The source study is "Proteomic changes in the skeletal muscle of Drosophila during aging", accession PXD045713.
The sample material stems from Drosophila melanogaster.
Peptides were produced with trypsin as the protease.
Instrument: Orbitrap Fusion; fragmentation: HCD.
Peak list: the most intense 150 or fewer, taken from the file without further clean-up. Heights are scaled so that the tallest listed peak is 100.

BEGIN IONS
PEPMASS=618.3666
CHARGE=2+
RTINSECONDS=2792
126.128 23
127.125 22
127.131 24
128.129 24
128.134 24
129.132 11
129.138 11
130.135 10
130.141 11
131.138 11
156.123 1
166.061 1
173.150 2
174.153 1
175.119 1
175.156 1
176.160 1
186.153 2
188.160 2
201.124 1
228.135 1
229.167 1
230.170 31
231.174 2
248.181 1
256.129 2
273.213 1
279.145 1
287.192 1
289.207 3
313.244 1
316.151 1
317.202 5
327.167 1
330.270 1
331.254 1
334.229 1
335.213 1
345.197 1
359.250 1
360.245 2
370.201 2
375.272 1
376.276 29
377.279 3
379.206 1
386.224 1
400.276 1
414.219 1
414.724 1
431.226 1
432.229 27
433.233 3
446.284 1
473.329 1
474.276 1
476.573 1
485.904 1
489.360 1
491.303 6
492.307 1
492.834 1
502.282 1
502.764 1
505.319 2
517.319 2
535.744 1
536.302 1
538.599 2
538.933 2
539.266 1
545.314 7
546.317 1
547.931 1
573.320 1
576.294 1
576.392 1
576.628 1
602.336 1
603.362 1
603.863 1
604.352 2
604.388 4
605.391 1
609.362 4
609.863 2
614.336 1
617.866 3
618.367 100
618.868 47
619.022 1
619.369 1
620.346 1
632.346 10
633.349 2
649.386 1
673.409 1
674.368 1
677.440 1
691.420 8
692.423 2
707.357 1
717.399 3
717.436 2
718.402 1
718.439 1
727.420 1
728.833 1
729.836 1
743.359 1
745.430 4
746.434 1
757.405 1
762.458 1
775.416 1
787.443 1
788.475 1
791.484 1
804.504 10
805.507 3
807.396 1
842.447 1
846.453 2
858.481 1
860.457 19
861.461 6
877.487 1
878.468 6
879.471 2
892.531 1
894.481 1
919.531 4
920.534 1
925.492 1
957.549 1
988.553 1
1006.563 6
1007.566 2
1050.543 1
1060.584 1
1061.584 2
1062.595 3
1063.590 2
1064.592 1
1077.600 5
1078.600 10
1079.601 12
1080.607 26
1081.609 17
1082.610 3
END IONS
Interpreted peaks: 376.276: y1 | 491.303: y2 | 604.388: y3 | 691.420: y4 | 804.504: y5 | 919.531: y6 | 317.202: b1 | 432.229: b2 | 545.314: b3 | 632.346: b4 | 745.430: b5 | 860.457: b6 | 359.250: y1-NH3 | 474.276: y2-NH3 | 673.409: y4-H2O | 414.219: b2-H2O | 614.336: b4-H2O | 727.420: b5-H2O | 842.447: b6-H2O | 289.207: a1 | 517.319: a3 | 604.352: a4 | 717.436: a5 | 609.362: p-H2O++ | 618.367: p++ | 201.124: internal LS | 316.151: internal DLS | 230.170: cleaved tag | 126.128: reporter ion | 127.125: reporter ion | 127.131: reporter ion | 128.129: reporter ion | 128.134: reporter ion | 129.132: reporter ion | 129.138: reporter ion | 130.135: reporter ion | 130.141: reporter ion | 131.138: reporter ion | 231.174: cleaved tag 13C | 377.279: y1 13C | 433.233: b2 13C | 492.307: y2 13C | 546.317: b3 13C | 605.391: y3 13C | 609.863: p-H2O++ 13C | 618.868: p++ 13C | 619.369: p++ 13C2 | 633.349: b4 13C | 692.423: y4 13C | 718.439: a5 13C | 746.434: b5 13C | 805.507: y5 13C | 861.461: b6 13C | 920.534: y6 13C
Candidates, best first:
  [TMT6plex]-SDLSLDK[TMT6plex]: 0.99
Mods: a TMT 6/10/11-plex tag on the N-terminus and a TMT 6/10/11-plex tag on K7
Chemical formula: C48[13C]8H96N10[15N]2O18
Mass error: +1.0 ppm
Bonds covered: 6 of 6
Residues whose order the peaks leave open: none